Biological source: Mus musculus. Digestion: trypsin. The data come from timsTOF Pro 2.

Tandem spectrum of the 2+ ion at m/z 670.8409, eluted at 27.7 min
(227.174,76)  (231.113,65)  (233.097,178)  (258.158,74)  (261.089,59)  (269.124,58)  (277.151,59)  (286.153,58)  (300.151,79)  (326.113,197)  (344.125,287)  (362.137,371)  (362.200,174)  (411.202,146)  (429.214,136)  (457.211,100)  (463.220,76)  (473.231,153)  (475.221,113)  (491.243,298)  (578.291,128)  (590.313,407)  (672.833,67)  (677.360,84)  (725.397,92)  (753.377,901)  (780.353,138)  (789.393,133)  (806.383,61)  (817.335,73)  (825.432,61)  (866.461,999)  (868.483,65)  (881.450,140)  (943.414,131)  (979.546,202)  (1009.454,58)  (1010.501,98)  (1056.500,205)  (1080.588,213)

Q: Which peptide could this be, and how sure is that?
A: EMTIIYVEASGK
Chance of being right: 0.99

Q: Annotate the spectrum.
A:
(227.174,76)[internal II]  (231.113,65)[unknown]  (233.097,178)[a2+]  (258.158,74)[unknown]  (261.089,59)[b2+]  (269.124,58)[unknown]  (277.151,59)[unknown]  (286.153,58)[unknown]  (300.151,79)[unknown]  (326.113,197)[unknown]  (344.125,287)[b3-H2O+]  (362.137,371)[b3+]  (362.200,174)[y4+]  (411.202,146)[unknown]  (429.214,136)[unknown]  (457.211,100)[b4-H2O+]  (463.220,76)[internal YVEA]  (473.231,153)[y5-H2O+]  (475.221,113)[b4+]  (491.243,298)[y5+]  (578.291,128)[unknown]  (590.313,407)[y6+]  (672.833,67)[unknown]  (677.360,84)[unknown]  (725.397,92)[unknown]  (753.377,901)[y7+]  (780.353,138)[unknown]  (789.393,133)[unknown]  (806.383,61)[unknown]  (817.335,73)[unknown]  (825.432,61)[unknown]  (866.461,999)[y8+]  (868.483,65)[unknown]  (881.450,140)[unknown]  (943.414,131)[unknown]  (979.546,202)[y9+]  (1009.454,58)[unknown]  (1010.501,98)[unknown]  (1056.500,205)[unknown]  (1080.588,213)[y10+]

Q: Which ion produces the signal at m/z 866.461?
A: Peak m/z 866.461 -> y8+: the last 8 residues (IYVEASGK), charge 1+.

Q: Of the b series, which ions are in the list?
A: b2, b3 and b4.

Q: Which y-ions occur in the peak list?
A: y4, y5, y6, y7, y8, y9 and y10.